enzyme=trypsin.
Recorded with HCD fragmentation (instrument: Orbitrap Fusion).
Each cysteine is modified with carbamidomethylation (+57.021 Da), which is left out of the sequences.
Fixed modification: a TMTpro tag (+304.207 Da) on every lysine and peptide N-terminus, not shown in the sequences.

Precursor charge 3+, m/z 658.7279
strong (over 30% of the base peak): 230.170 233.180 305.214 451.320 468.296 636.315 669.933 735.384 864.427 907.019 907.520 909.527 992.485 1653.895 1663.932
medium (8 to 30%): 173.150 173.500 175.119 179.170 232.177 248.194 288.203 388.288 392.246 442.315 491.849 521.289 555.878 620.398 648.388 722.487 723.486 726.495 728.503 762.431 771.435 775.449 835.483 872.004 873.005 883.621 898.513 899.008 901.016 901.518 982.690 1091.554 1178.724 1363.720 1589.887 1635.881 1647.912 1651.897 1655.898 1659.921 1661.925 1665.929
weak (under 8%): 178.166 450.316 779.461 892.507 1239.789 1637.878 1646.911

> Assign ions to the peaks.
  636.315 b3
  451.320 y1
  305.214 cleaved tag
  864.427 b5
  992.485 b6
  735.384 b4
  669.933 y6++
  1091.554 b7
  392.246 b1
  762.431 b8++
  555.878 y4++
  883.621 y2
  521.289 b2
  442.315 y2++
  491.849 y3++
  620.398 y5++
  982.690 y3
  1239.789 y5

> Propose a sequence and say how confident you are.
SEDVEQVKK
Probability: 99%

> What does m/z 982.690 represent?
Peak at m/z 982.690, assigned y3: the last 3 residues (VKK), charge 1+.

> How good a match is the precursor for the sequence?
From the calculated m/z, 658.7278, an error of +0.2 ppm follows.

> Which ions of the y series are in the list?
y1, y2, y3, y4, y5 and y6.

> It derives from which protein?
Syntaxin-1B (Stx1b, P61265), residues 47 to 55.